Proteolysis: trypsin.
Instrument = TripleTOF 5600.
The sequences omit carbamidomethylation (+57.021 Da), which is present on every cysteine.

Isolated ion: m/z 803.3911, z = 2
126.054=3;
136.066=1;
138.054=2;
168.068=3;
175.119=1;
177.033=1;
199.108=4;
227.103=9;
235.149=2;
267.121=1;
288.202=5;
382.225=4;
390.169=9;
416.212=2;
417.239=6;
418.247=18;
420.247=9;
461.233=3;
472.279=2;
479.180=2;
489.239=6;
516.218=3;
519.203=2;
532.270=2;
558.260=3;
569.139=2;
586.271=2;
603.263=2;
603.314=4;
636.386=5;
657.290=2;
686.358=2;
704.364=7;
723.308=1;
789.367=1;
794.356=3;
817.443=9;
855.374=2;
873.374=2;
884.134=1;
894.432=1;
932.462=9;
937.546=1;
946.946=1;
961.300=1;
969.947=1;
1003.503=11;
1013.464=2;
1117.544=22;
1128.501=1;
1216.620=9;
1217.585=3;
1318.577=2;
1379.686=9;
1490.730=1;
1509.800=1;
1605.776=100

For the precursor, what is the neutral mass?
Taking the proton mass 1.00728 off the m/z and then multiplying by 2 gives 1604.768 Da.

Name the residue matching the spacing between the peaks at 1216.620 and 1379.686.
The observed gap, 163.066, agrees with the residue mass of tyrosine (Y), 163.063.

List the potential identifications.
1. PEYVNADITADELR (0.99)

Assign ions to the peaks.
y1: 175.119
y2: 288.202
y3: 417.239
y4: 532.270
y5: 603.314
y6: 704.364
y7: 817.443
y8: 932.462
y9: 1003.503
y10: 1117.544
y11: 1216.620
y12: 1379.686
b2: 227.103
b3: 390.169
b4: 489.239
b12: 1318.577
y6-18: 686.358
y13-18: 1490.730
b6-17: 657.290
a2: 199.108
p: 1605.776

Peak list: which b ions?
b2, b3, b4 and b12.

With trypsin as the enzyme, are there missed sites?
There are none.